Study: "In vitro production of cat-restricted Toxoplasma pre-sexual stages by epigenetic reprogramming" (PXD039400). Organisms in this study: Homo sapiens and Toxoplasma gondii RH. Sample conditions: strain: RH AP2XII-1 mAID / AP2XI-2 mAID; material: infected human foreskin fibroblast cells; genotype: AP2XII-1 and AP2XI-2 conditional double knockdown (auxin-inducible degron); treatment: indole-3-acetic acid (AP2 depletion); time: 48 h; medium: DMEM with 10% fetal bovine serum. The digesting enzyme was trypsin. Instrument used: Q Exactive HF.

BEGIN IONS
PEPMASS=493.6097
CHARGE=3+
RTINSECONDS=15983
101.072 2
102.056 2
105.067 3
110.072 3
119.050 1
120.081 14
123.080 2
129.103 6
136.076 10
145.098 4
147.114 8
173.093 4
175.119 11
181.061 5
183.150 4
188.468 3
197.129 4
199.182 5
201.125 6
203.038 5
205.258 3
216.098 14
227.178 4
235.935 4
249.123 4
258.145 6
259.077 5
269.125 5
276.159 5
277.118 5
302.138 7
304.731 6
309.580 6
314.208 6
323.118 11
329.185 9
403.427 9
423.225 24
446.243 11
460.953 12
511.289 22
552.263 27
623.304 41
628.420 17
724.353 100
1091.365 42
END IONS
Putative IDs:
* SQIISLLTAEFEK, firm
Mods: none | Precursor mass error: +3.0 ppm | Explained intensity: 63% | Order not shown by the fragments: S1-Q2, I4-L7
Peak assignments: 724.353 = y6, 623.304 = y5, 552.263 = y4, 423.225 = y3, 511.289 = b5-H2O, 120.081 = imm F, 216.098 = b2, 329.185 = b3, 147.114 = y1, 302.138 = internal TAE, 258.145 = y2-H2O, 201.125 = internal IS, 129.103 = y1-H2O, 314.208 = internal IIS, 276.159 = y2, 277.118 = internal EF, 249.123 = internal EF-CO, 173.093 = internal TA, 145.098 = internal TA-CO, 102.056 = imm E, 101.072 = imm Q